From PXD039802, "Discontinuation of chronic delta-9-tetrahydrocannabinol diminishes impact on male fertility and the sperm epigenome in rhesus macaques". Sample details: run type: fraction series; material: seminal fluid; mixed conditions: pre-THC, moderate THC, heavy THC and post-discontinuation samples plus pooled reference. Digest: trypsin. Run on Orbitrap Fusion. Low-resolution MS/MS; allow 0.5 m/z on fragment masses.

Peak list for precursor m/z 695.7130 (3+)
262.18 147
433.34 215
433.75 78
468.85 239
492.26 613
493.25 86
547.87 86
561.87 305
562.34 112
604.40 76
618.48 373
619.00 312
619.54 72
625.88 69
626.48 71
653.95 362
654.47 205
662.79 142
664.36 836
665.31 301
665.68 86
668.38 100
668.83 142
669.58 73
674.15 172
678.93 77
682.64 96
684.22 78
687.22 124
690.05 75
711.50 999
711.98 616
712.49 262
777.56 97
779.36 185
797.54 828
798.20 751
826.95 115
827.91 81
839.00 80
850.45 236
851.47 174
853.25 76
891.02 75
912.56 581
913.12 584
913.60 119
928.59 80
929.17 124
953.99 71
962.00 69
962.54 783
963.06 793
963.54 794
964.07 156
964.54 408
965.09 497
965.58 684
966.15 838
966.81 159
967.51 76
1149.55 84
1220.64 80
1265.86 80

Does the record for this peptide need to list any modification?
Yes, the peptide is modified: a TMTpro tag on the N-terminus and a TMTpro tag on K2.

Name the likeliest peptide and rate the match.
(+304.21)-QK(+304.21)AWLADGDTESR (near certain)

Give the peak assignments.
y2 +SR	262.18
y4 +TE	492.26
y6 +GD	664.36
y7 +D	779.36
y8 +A	850.45
y9 +L	963.54
y10 +W	1149.55
y11 +A	1220.64
y12++ +K(+304.21)	826.95
b1 +(+304.21)-Q	433.34
b3++ +K(+304.21)A	468.85
b4++ +W	561.87
b5++ +L	618.48
b6++ +A	653.95
b7++ +D	711.50
b9++ +GD	797.54
b11++ +TE	912.56
b10-H2O++	839.00
p-H2O+++	690.05
y4 isotope	493.25
y6 isotope	665.31

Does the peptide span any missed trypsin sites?
No cut occurred after K2, so the count is 1.

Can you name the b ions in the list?
b1, b3, b4, b5, b6, b7, b9 and b11.